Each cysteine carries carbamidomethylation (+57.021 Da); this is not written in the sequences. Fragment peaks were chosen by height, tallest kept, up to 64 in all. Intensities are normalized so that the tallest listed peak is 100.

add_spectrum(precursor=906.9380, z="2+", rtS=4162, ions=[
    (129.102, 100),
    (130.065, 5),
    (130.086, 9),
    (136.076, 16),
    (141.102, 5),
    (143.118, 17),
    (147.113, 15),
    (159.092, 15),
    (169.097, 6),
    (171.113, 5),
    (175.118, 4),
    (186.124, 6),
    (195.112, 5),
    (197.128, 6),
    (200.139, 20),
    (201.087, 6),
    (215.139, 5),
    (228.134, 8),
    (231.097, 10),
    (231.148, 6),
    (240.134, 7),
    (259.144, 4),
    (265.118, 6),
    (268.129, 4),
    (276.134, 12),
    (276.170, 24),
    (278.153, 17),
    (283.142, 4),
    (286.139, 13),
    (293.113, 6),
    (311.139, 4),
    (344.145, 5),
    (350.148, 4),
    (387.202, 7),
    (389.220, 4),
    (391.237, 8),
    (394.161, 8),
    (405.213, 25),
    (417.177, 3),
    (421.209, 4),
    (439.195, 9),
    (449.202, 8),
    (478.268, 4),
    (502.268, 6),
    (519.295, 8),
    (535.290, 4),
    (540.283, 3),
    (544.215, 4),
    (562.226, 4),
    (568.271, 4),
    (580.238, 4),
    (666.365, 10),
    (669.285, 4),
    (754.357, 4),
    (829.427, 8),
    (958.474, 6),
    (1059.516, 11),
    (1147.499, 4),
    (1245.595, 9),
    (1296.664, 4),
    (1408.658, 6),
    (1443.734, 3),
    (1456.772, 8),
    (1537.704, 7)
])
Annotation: 147.113 [y1]; 278.153 [y2]; 391.237 [y3]; 519.295 [y4]; 666.365 [y5]; 829.427 [y6]; 958.474 [y7]; 1059.516 [y8]; 1245.595 [y9]; 1408.658 [y10]; 1537.704 [y11]; 276.170 [b2]; 405.213 [b3]; 568.271 [b4]; 754.357 [b5]; 1147.499 [b8]; 129.102 [y1-H2O]; 130.086 [y1-NH3]; 502.268 [y4-NH3]; 259.144 [b2-NH3]; 387.202 [b3-H2O]; 540.283 [a4]; 389.220 [internal FQI]; 394.161 [internal TEY]; 417.177 [internal WTE]; 421.209 [internal KEY]; 439.195 [internal YFQ]; 580.238 [internal EYWT]; 136.076 [imm Y]; 159.092 [imm W]
Possible sequences:
#1 FKEYWTEYFQIMK, 0.99
PTMs: none; Mass error: +1.2 ppm; Share of listed intensity explained: 62%; Bonds covered: 11 of 12; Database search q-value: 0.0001; Taxon: Escherichia coli; Neutral mass: 1811.861 Da

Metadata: The sample is from Escherichia coli. The proteins had been digested by trypsin. The peptide ions were fragmented by HCD; the mass spectrometer was Q Exactive.